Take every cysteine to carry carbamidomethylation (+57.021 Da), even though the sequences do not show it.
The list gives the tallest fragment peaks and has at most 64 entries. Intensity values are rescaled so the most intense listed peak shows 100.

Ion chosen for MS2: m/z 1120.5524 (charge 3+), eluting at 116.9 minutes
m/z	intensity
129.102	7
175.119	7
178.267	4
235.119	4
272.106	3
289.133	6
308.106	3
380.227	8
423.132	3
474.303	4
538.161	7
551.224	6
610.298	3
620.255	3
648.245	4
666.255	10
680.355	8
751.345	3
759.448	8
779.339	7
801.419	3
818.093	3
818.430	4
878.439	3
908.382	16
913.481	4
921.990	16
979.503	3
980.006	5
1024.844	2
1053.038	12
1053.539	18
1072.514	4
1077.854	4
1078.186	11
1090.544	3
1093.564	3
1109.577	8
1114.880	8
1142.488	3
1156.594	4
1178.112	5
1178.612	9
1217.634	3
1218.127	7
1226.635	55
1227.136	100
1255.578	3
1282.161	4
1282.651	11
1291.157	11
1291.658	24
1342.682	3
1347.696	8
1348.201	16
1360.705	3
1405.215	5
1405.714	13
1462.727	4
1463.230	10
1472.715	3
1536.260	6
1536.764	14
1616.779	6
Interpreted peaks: 175.12 -> y1 +R, 474.30 -> y4 +LSV, 759.45 -> y6 +RE, 380.23 -> y6++, 680.36 -> y11++, 801.42 -> y13++ +IE, 921.99 -> y15++ +QL, 979.50 -> y16++ +D, 1053.04 -> y17++ +F, 1109.58 -> y18++ +I, 1178.11 -> y19++ +H, 1226.64 -> y20++ +P, 1291.16 -> y21++ +E, 1347.70 -> y22++ +I, 1405.22 -> y23++ +D, 1462.73 -> y24++ +D, 1536.26 -> y25++ +F, 1077.85 -> y26+++ +C, 289.13 -> b2 +KC, 551.22 -> b4 +FD, 666.26 -> b5 +D, 779.34 -> b6 +I, 908.38 -> b7 +E, 1142.49 -> b9 +PH, 1255.58 -> b10 +I, 1156.59 -> y10-NH3, 1342.68 -> y11-NH3, 913.48 -> y15-NH3++, 1217.63 -> y20-H2O++, 1218.13 -> y20-NH3++, 1282.16 -> y21-H2O++, 1282.65 -> y21-NH3++, 272.11 -> b2-NH3, 648.25 -> b5-H2O, 751.35 -> a6, 1114.88 -> parent-NH3+++, 235.12 -> internal PH, 308.11 -> internal CF, 423.13 -> internal CFD, 538.16 -> internal CFDD, 610.30 -> internal PHIFD, 980.01 -> y16++ M+1, 1053.54 -> y17++ M+1, 1078.19 -> y26+++ M+1, 1178.61 -> y19++ M+1, 1227.14 -> y20++ M+1, 1291.66 -> y21++ M+1, 1348.20 -> y22++ M+1, 1405.71 -> y23++ M+1, 1463.23 -> y24++ M+1, 1536.76 -> y25++ M+1
Proposed peptide: KCFDDIEPHIFDQLIEWGLEDRELSVR
How sure: 99%
PTMs: only the fixed ones
Calculated mass: 3358.6292 Da
Precursor mass error: +1.8 ppm
Explained intensity: 92%
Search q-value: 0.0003
From protein: Condensin complex subunit 3 (YCG1, Q06680)
Position in protein: 266-292
Stretches of unproven order: Q13-L14, I15-E16, W17-D21, R22-E23, L24-V26

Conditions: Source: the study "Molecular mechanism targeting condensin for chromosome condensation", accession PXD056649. Species: Saccharomyces cerevisiae. The sample: material: recombinant full-length Sgo1 with condensin holo-complex; treatment: BS3 crosslinking; extract: gel band, GluC then trypsin digest. Digested with trypsin. Measurements were performed with Orbitrap Fusion Lumos as the instrument.